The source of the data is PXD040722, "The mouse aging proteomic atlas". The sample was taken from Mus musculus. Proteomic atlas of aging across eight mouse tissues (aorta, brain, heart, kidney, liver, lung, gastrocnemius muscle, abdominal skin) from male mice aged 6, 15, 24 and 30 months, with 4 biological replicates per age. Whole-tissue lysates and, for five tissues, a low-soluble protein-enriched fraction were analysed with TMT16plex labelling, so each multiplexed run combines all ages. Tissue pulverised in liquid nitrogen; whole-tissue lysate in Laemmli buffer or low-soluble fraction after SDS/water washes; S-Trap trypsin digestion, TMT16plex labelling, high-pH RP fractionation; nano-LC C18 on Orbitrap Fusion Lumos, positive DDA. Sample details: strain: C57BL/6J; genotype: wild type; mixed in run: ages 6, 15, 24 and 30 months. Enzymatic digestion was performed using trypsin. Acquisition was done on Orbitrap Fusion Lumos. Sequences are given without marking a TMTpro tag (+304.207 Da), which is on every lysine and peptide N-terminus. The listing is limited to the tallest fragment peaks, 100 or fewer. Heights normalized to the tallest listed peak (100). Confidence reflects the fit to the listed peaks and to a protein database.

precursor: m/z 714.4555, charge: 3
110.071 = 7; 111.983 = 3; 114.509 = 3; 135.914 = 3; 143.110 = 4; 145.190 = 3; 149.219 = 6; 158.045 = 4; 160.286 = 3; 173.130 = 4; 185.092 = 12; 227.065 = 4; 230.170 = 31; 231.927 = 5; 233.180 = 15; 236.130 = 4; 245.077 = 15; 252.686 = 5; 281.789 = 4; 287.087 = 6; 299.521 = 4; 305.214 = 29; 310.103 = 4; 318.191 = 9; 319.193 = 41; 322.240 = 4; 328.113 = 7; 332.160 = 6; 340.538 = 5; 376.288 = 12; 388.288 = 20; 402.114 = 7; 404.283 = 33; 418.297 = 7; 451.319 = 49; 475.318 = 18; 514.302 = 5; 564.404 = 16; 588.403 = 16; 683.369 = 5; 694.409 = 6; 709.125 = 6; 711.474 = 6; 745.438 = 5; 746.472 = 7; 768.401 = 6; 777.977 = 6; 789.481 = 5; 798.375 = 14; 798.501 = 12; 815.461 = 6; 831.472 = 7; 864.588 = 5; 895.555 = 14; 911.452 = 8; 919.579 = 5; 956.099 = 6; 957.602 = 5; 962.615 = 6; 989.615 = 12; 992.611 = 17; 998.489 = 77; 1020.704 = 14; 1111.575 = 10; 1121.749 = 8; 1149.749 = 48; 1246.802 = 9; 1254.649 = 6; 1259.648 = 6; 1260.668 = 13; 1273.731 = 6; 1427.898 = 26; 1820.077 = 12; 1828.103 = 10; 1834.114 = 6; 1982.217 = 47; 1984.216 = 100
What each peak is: 305.214 intact tag, 332.160 internal-PSF, 376.288 a1, 404.283 b1, 451.319 y1, 475.318 b2, 564.404 y2, 588.403 b3, 711.474 y3, 746.472 internal-ALKE, 789.481 b9²⁺, 798.501 y4, 895.555 y5, 992.611 y6, 1020.704 b4, 1121.749 a5, 1149.749 b5, 1246.802 b6
Proposed peptide: VALKEPPSFIK, probability 99%
Modifications: only the fixed ones
Calculated monoisotopic mass: 2140.3441 Da
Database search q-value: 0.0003